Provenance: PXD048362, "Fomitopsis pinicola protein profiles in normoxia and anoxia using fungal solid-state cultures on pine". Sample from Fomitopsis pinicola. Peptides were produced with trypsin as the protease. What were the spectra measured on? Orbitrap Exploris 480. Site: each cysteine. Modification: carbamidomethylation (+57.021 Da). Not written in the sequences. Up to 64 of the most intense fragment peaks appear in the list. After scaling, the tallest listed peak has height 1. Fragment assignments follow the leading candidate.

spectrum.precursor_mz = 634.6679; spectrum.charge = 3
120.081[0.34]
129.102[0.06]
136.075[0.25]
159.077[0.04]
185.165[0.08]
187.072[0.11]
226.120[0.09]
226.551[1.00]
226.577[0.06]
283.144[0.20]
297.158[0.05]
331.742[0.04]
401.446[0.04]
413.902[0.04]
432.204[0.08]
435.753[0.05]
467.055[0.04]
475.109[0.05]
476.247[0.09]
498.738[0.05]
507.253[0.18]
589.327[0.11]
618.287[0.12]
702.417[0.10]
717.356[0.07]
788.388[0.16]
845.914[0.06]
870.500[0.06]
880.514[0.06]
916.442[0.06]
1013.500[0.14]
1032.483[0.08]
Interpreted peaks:
  120.081 immonium F
  129.102 y1-H2O
  136.075 immonium Y
  283.144 a2
  435.753 y9++
  476.247 y5
  589.327 y6
  702.417 y7
  870.500 y9
  1032.483 b9
Proposed sequence: FYAQLHASNPALLNSAGK
ID confidence: 60%
Observed mass: 1900.982 Da